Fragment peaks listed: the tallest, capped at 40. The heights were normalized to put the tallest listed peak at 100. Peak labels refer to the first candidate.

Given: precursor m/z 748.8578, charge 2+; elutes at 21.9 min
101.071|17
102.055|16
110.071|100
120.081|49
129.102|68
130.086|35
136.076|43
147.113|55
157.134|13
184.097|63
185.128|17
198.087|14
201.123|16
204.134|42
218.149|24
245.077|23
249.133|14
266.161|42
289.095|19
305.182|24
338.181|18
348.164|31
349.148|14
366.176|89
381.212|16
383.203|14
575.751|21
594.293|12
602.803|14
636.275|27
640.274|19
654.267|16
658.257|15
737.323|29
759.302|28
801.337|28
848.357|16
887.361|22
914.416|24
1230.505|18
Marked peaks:
mz,ion
110.07,H immonium
120.08,F immonium
129.10,y1-H2O
130.09,y1-NH3
136.08,Y immonium
147.11,y1
201.12,a2
218.15,y2
338.18,a3
348.16,b3-H2O
366.18,b3
381.21,y3
594.29,b4
Putative peptide: LDHK(succ)FDLM(ox)YAK
Chance of being right: 99%
Modifications: succinylation on K4 and oxidation on M8
Calculated mass: 1495.7017 Da
Mass error: -0.4 ppm
Measured neutral mass: 1495.701 Da
Stretches of unproven order: L1-H3, F5-M8

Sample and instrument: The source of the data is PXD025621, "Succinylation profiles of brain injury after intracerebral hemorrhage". Sample from Mus musculus. The sample: strain: C57BL/6; material: brain tissue; treatment: sham (saline injection); time: 3 days after surgery; extract: succinyllysine-enriched peptides. Proteins were proteolysed with trypsin. MS instrument: Q Exactive HF | fragmentation: HCD.